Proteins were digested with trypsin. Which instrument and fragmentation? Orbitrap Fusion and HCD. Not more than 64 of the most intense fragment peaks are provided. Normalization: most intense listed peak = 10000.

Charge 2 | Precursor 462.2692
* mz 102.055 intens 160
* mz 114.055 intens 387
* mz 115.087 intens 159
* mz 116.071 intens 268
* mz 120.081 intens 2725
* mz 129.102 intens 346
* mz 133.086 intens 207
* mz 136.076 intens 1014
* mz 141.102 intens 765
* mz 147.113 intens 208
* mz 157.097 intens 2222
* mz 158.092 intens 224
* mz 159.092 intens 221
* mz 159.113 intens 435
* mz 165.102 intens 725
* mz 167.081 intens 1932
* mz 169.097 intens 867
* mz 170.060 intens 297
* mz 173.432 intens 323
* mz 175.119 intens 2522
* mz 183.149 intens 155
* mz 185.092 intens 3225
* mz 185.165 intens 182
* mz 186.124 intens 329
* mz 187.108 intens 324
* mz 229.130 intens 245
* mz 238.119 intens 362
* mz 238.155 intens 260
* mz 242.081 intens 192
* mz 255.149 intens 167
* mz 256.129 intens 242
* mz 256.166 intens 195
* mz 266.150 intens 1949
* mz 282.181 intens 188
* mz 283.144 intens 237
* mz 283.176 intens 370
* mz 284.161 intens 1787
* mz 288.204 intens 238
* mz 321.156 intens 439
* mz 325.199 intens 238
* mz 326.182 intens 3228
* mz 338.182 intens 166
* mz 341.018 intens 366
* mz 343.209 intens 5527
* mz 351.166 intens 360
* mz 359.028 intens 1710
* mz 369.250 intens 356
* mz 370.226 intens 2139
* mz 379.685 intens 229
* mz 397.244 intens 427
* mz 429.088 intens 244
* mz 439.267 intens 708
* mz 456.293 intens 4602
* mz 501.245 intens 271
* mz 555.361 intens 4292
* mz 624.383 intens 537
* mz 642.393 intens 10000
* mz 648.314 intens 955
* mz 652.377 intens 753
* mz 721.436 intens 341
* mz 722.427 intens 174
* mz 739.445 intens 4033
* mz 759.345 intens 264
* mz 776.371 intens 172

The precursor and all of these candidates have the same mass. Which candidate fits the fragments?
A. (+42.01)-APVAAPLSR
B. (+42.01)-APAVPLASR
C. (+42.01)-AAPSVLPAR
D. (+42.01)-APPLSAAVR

The answer is (+42.01)-AAPSVLPAR, option C. The matched b and y ions number 2 for A, 3 for B, 9 for C and 2 for D.

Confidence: 99%
Ions assigned: 114.055 is b1; 141.102 is int(AP-CO); 157.097 is a2; 158.092 is y1-NH3; 159.113 is int(SV-CO); 167.081 is b2-H2O; 169.097 is int(AP); 175.119 is y1; 185.092 is b2; 187.108 is int(SV); 229.130 is y2-NH3; 238.119 is int(APS-H2O); 256.129 is int(APS); 266.150 is int(PSV-H2O); 282.181 is int(LPA); 284.161 is int(PSV); 325.199 is y3-H2O; 326.182 is y3-NH3; 343.209 is y3; 351.166 is b4-H2O; 370.226 is y7++; 397.244 is int(PSVL); 439.267 is y4-NH3; 456.293 is y4; 555.361 is y5; 624.383 is y6-H2O; 642.393 is y6; 721.436 is y7-H2O; 739.445 is y7